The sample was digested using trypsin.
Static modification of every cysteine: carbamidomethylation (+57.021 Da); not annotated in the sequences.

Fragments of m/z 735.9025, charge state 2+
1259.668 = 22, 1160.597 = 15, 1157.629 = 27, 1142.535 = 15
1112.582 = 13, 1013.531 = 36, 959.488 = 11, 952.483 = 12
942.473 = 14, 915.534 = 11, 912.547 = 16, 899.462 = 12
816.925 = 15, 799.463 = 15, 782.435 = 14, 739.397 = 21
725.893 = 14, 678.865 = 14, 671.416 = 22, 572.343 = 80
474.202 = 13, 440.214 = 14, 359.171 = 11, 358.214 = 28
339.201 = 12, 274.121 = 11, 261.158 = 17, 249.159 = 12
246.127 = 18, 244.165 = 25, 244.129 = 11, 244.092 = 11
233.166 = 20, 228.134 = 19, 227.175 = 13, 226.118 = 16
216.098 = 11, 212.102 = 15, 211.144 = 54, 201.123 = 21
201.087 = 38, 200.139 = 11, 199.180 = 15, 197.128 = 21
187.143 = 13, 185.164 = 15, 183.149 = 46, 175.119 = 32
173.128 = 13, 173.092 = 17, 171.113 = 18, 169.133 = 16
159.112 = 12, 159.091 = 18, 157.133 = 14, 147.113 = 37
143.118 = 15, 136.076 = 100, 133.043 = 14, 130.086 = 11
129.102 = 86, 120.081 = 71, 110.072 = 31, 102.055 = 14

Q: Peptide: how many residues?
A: Number of residues: 14.

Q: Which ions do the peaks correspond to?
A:
147.113  y(1)
572.343  y(5)
671.416  y(6)
799.463  y(7)
912.547  y(8)
1157.629  y(11)
201.087  b(2)
899.462  b(9)
129.102  y(1)-H2O
130.086  y(1)-NH3
782.435  y(7)-NH3
173.092  a(2)
228.134  internal IGG
339.201  internal PIQ
359.171  internal IGGM
102.055  imm. E

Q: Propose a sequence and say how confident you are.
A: AEIGGMIQVPIQSK
ID confidence: very high, 99%

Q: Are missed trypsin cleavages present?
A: None.